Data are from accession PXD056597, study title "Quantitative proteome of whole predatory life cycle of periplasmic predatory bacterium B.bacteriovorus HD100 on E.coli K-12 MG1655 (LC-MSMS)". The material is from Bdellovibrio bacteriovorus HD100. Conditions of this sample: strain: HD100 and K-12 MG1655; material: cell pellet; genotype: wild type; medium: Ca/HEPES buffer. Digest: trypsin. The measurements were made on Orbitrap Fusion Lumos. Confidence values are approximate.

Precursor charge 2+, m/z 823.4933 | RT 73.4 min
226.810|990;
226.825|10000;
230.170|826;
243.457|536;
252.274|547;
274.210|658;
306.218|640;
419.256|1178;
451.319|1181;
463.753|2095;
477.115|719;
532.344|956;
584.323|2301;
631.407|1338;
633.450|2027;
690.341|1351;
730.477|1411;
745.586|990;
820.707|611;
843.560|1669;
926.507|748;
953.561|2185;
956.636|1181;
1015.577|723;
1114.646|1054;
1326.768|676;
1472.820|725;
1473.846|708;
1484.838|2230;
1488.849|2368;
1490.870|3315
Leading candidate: [+304.2071]-NIVVIIPSTTER - very strong
Modifications: a TMTpro tag on the N-terminus; Formula: C67[13C]7H129N17[15N]2O22; Precursor error: -0.9 ppm; Explained intensity: 23%; Neutral mass: 1644.972 Da
Fragment matches:
* 843.560 = b5
* 730.477 = b4
* 690.341 = y6
* 631.407 = b3
* 956.636 = b6
* 419.256 = b1
* 1114.646 = y10
* 532.344 = b2
* 1015.577 = y9